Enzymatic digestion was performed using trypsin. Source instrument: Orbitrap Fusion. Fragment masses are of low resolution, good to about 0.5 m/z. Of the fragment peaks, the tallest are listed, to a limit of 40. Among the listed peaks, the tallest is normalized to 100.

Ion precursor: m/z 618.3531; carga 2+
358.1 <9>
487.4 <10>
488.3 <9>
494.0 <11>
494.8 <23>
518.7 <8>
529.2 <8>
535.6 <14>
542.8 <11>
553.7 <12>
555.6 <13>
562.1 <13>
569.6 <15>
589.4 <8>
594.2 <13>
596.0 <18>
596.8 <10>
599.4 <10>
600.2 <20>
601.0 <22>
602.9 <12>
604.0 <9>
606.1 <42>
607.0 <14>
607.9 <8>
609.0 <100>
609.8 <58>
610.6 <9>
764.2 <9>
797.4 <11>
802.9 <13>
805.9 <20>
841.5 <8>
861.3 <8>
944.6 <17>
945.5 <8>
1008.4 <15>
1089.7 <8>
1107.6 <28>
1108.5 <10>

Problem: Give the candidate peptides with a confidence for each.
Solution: KYSVGNVLLDK
Conf.: very high
Alternatives: none in contention

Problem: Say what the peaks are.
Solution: 609.0 (p-H2O^2) | 861.3 (b8) | 944.6 (y9) | 945.5 (y9 M+1) | 1089.7 (b10) | 1107.6 (y10) | 1108.5 (y10 M+1)

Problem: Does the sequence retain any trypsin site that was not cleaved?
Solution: It contains 1, located after K1.

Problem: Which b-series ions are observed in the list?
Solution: b8 and b10.

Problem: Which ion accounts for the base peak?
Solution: The m/z 609.0 peak is p-H2O^2, meaning the whole peptide after loss of water.

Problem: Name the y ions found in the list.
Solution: y9 and y10.